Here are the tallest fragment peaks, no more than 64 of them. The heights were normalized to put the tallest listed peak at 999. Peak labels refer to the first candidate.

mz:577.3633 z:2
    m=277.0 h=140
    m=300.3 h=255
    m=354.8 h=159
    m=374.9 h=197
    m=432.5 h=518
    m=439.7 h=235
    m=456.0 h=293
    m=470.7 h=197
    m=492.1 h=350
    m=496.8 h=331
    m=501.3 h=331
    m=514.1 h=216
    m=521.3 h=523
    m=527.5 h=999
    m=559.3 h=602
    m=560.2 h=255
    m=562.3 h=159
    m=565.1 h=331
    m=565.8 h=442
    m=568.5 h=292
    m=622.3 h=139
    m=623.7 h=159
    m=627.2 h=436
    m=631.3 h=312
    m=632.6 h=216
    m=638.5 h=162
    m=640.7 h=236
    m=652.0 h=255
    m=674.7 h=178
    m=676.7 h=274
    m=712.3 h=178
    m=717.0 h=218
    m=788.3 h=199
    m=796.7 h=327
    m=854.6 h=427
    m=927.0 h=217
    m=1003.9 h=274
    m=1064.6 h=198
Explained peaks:
  300.3 y3 +PLA
  514.1 y5 +TL
  627.2 y6 +L
  527.5 b6
  854.6 b9 +LTL
  1064.6 b11 +PL
  622.3 b7-H2O
  568.5 prec-H2O^2+
Call: ALTLGALTLPLA (0.70); or something else (0.30)
Precursor neutral mass: 1152.712 Da

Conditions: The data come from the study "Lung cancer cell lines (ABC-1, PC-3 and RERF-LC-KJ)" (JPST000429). Source organism: Homo sapiens. Recorded for this sample: strain: PC-3; material: cells; health: lung adenocarcinoma. Cleaved with trypsin. Instrument = LTQ Orbitrap; fragmentation = CID. Fragment tolerance: 0.5 m/z.